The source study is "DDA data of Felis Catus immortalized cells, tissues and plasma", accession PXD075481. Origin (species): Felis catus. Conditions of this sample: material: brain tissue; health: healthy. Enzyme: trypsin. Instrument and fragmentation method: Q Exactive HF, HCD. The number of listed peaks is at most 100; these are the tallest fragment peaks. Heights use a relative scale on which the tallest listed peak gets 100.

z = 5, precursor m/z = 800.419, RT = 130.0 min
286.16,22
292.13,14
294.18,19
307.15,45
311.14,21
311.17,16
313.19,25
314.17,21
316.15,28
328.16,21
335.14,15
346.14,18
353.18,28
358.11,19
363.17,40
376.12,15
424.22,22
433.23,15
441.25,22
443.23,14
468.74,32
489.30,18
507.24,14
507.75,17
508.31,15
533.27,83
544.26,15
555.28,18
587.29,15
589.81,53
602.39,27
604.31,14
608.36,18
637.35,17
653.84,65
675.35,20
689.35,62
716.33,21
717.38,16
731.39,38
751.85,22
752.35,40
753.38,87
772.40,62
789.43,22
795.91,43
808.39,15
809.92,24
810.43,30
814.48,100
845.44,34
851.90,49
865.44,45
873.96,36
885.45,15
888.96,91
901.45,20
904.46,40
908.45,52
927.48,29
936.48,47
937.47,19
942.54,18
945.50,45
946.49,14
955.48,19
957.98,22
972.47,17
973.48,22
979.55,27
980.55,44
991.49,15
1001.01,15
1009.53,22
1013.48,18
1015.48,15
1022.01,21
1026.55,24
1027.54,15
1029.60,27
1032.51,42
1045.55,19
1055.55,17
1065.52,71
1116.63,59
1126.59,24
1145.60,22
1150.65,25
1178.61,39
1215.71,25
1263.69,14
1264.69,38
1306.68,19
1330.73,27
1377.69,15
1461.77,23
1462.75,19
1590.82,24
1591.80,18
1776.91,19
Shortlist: {"KVHEEEIAELQAQIQYAQISVEMDVSSKPDLSAALK": "99%"}
Mods: none | Chemical formula: C174H285N45O60S | Calculated monoisotopic mass: 3997.0354 Da | Explained intensity: 59% | Bond coverage: 24 of 35 | Protein's organism: Felis catus | Neutral mass: 3997.059 Da
Peak labels:
- 814.48: y8
- 888.96: y17²⁺
- 753.38: b13²⁺
- 533.27: b9²⁺
- 1065.52: b9
- 653.84: b11²⁺
- 689.35: b12²⁺
- 1116.63: y11
- 589.81: b10²⁺
- 936.48: b8
- 865.44: b7
- 945.50: y18²⁺
- 795.91: y15²⁺
- 752.35: b6
- 363.17: internal QYA
- 1178.61: b10
- 731.39: y14²⁺
- 873.96: b15²⁺
- 845.44: y16²⁺
- 468.74: b8²⁺
- 810.43: b14²⁺ iso1
- 316.15: internal SVE
- 602.39: y6
- 1330.73: y13
- 1029.60: y10
- 313.19: internal LQA
- 1215.71: y12
- 1126.59: y21²⁺
- 809.92: b14²⁺
- 1590.82: y15
- 1461.77: y14
- 424.22: b7-H2O²⁺
- 1009.53: y19²⁺
- 328.16: internal QAQ
- 314.17: internal EIA
- 1776.91: y17
- 955.48: b16²⁺
- 1306.68: b11
- 358.11: internal EMD-H2O
- 489.30: y5
- 555.28: internal PDLSAA
- 608.36: y12²⁺
- 1001.01: y19-NH3²⁺
- 1377.69: b12
- 376.12: internal EMD
- 433.23: b7²⁺
- 946.49: b16-H2O²⁺
- 292.13: internal QY